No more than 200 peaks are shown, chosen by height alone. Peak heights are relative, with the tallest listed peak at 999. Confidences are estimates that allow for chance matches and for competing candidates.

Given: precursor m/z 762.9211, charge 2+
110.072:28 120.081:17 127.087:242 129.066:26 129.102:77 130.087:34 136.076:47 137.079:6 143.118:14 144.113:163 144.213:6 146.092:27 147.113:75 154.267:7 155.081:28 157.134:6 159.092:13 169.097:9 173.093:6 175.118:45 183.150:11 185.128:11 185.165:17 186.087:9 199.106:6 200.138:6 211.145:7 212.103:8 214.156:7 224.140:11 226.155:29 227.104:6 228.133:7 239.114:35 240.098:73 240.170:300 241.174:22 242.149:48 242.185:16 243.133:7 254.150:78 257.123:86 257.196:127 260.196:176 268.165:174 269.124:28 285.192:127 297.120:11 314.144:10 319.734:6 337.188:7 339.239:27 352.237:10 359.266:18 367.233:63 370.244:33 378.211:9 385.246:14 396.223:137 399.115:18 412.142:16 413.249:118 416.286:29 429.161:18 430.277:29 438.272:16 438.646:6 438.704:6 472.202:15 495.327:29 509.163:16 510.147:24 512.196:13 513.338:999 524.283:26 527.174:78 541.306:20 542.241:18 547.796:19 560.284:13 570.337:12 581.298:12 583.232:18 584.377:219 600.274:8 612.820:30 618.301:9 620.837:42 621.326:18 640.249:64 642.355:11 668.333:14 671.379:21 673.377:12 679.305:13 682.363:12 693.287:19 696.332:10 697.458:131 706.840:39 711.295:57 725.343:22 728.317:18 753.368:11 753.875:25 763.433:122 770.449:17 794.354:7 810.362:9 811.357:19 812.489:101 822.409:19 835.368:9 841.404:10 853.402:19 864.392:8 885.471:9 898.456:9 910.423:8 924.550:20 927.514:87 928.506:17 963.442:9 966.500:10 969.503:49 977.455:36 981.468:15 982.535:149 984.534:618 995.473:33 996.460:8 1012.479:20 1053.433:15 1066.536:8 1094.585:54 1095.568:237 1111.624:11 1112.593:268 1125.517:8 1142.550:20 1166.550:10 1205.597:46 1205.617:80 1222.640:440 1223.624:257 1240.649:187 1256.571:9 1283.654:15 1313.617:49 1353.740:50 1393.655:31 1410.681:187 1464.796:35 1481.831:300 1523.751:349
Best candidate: K(+43.01)LQQGDDLAPGVLK
Match confidence: fairly confident
Molecular formula: C66H113N19O22
Error: -2.0 ppm
Explained intensity: 62%
Assignments:
* 513.338 = y5
* 984.534 = y10
* 1222.640 = y12-H2O
* 1112.593 = y11
* 1223.624 = y12-NH3
* 127.087 = internal-PG-CO
* 1095.568 = y11-NH3
* 584.377 = y6
* 1240.649 = y12
* 260.196 = y2
* 268.165 = b2-NH3
* 144.113 = a1
* 396.223 = b3-NH3
* 697.458 = y7
* 257.196 = a2
* 285.192 = b2
* 413.249 = b3
* 812.489 = y8
* 927.514 = y9
* 257.123 = internal-QQ
* 254.150 = internal-PGV
* 129.102 = y1-H2O
* 147.113 = y1
* 367.233 = internal-PGVL
* 1094.585 = y11-H2O
* 1353.740 = y13
* 242.149 = internal-LQ
* 620.837 = y12 2+
* 130.087 = y1-NH3
* 995.473 = b9-NH3
* 416.286 = y4
* 155.081 = internal-PG
* 524.283 = b4-NH3
* 541.306 = b4
* 547.796 = y11-H2O 2+
* 811.357 = b7-NH3
* 359.266 = y3
* 242.185 = y2-H2O
* 581.298 = b5-NH3
* 185.128 = internal-LA
* 314.144 = internal-QQG
* 696.332 = b6-NH3
* 186.087 = internal-QG
* 169.097 = internal-AP
* 214.156 = internal-LQ-CO
* 157.134 = internal-LA-CO

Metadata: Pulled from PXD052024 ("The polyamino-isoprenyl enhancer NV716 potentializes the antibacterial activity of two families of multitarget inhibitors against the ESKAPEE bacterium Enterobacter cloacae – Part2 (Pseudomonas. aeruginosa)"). The sample was prepared from Pseudomonas aeruginosa BWHPSA046. Experimental condition: strain: PAO1; material: total cell lysate; extract: streptavidin enrichment of desthiobiotin-clicked proteins. The peptides come from proteins digested with trypsin. Mass spectrometer: Q Exactive Plus. Charge deconvolution was applied to those fragments whose charge was readable.